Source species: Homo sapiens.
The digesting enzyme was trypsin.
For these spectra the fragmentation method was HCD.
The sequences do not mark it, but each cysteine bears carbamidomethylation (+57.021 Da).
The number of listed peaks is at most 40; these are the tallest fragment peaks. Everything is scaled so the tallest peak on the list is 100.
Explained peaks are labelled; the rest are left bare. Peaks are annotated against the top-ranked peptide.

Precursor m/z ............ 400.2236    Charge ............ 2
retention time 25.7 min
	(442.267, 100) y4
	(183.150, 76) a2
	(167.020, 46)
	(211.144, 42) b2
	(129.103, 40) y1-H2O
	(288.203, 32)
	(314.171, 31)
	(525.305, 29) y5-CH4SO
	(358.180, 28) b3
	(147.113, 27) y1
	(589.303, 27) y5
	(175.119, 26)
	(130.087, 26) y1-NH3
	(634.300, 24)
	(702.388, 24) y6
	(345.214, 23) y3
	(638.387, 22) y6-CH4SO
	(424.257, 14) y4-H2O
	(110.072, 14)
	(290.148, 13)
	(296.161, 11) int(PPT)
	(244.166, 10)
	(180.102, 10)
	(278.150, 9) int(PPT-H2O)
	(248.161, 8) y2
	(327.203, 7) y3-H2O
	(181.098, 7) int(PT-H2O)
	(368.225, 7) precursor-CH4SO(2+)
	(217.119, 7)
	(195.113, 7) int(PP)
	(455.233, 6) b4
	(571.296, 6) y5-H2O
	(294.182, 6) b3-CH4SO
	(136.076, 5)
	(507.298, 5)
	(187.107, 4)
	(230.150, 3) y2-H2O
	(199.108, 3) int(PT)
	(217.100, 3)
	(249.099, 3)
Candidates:
#1 PLM(ox)PPTK - confident
Modified residues: oxidation on M3 | Calculated mass: 798.4310 Da | Mass error: +2.1 ppm | Matched intensity: 71% | Backbone bonds with an ion: 6 of 6 | Protein's organism: Homo sapiens